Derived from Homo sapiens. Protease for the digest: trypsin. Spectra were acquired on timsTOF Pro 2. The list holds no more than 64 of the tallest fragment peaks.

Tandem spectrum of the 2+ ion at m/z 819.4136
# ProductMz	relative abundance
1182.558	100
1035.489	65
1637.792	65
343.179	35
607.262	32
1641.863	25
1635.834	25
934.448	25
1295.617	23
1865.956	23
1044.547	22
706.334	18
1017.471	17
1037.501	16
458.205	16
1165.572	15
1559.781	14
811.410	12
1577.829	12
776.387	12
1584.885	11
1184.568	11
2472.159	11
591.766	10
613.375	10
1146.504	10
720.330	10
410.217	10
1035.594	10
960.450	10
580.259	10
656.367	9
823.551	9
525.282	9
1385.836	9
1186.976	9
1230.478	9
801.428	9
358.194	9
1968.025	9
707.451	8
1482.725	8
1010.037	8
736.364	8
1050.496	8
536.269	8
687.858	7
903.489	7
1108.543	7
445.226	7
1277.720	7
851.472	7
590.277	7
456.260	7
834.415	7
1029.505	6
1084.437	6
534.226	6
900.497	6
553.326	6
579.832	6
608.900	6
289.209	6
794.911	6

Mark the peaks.
y5 at 607.26; y6 at 706.33; y7++ at 410.22; y8 at 934.45; y9 at 1035.49; y10 at 1182.56; b3 at 343.18; b4 at 456.26; y9-H2O at 1017.47

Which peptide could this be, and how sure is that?
1) VGWIFTDLVSEDTR | 99%

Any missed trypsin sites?
Count: 0.

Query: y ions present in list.
y5, y6, y7, y8, y9 and y10.

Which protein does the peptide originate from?
Nuclear protein localization protein 4 homolog (NPLOC4, Q8TAT6), residues 308 to 321.